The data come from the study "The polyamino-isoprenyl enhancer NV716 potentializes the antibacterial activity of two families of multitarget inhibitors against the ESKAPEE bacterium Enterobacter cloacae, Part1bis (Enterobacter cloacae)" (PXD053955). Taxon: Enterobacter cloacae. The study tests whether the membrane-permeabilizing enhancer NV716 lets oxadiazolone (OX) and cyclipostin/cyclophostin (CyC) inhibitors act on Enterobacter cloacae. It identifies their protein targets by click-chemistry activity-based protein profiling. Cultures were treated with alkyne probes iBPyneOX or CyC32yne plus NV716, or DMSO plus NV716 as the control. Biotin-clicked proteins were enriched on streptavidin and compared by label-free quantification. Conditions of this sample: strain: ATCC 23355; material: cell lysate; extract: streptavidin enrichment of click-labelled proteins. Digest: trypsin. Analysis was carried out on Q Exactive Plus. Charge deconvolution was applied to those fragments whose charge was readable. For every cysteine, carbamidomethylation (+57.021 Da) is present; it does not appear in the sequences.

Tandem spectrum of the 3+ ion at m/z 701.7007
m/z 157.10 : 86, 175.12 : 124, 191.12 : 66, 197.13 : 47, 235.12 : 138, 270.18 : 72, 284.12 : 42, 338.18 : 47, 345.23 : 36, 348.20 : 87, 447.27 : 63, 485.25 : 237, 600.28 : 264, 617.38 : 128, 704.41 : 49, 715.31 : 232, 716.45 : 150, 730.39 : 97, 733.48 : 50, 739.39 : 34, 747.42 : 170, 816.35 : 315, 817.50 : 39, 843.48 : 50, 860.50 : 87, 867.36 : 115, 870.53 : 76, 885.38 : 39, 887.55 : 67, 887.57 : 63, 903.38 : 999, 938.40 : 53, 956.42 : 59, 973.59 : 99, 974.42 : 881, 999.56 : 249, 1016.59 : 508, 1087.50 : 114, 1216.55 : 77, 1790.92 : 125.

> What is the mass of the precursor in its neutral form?
With 1.00728 as the proton mass, (m/z − 1.00728) × 3 = 2102.080 Da.

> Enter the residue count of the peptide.
Residues: 18.

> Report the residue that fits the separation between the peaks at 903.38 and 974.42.
Between the peaks lies a gap of 71.04, matching alanine (A), for which the residue mass is 71.04.

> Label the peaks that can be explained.
175.12 → y1
338.18 → y2
485.25 → y3
600.28 → y4
715.31 → y5
816.35 → y6
903.38 → y7
974.42 → y8
1216.55 → y10
157.10 → b2
270.18 → b3
617.38 → b6
716.45 → b7
887.55 → b8
1016.59 → b9
885.38 → y7-H2O
956.42 → y8-H2O
870.53 → b8-NH3
999.56 → b9-NH3
235.12 → internal-PH
348.20 → internal-IPH
447.27 → internal-VIPH
747.42 → internal-PHLVK[Carbamyl]E

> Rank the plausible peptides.
GVIPHLVK[Carbamyl]EIASTDDFYR - 0.90

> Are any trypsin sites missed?
No site was missed.